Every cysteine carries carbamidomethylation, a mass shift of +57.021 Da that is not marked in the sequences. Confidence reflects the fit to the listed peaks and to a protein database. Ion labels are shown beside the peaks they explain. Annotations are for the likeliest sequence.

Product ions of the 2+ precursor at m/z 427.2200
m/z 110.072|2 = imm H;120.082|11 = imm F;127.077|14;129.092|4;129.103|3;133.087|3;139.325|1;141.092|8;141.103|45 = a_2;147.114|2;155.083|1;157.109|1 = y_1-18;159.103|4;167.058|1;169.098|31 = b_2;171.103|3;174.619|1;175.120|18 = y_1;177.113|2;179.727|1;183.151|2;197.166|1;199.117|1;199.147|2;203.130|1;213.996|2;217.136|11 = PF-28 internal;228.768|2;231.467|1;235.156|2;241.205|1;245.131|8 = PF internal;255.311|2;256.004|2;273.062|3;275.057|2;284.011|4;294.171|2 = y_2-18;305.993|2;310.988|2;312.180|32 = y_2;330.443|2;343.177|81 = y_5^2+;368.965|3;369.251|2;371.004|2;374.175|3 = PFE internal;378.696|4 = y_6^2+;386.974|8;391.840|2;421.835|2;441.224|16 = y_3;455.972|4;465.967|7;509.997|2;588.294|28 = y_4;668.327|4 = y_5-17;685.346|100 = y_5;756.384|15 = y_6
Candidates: {"PAPFEHR": "high"}
PTMs: none; Chemical formula: C39H56N12O10; Monoisotopic mass: 852.4242 Da; Error: +1.4 ppm; Matched intensity: 78%; Backbone bonds with an ion: 6 of 6; From protein: Myosin light chain kinase 3 (MYLK3, Q32MK0); Position in protein: 494-500; Organism: Homo sapiens

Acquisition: Taxon: Homo sapiens. Spectra were acquired by HCD fragmentation.